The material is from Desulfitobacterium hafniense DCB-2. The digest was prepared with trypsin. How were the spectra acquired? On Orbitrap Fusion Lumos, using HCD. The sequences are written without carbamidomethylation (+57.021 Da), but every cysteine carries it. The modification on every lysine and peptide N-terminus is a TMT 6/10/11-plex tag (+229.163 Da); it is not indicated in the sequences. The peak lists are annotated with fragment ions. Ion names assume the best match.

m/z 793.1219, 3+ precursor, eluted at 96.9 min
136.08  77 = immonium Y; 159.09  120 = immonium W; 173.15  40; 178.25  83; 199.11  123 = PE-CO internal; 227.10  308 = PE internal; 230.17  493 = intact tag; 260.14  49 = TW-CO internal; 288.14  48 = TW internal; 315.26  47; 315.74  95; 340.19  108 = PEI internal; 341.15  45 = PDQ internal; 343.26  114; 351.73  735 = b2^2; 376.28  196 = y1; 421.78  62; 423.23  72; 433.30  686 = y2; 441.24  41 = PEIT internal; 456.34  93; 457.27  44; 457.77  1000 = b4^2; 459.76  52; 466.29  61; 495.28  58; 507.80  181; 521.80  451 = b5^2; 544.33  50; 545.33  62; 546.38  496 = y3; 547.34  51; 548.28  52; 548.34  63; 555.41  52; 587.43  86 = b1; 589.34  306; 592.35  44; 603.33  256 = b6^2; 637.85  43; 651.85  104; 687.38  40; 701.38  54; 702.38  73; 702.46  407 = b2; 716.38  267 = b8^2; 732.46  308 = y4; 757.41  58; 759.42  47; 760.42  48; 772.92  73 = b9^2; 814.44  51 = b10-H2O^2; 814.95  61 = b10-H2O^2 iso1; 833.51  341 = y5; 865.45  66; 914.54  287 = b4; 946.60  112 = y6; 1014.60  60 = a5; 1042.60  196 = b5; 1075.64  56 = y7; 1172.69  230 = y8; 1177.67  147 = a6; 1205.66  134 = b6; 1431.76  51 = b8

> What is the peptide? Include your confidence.
KDPDQYPEITWLGK
Confidence: 99%

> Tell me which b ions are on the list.
b1, b2, b4, b5, b6, b8 and b9.

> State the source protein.
SMC domain protein (Dhaf_0103, B8FY67), residues 171 to 184.

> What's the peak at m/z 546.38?
The peak at m/z 546.38 belongs to y3, i.e. the last 3 residues (LGK), charge 1+.

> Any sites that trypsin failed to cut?
1 in total, after K1.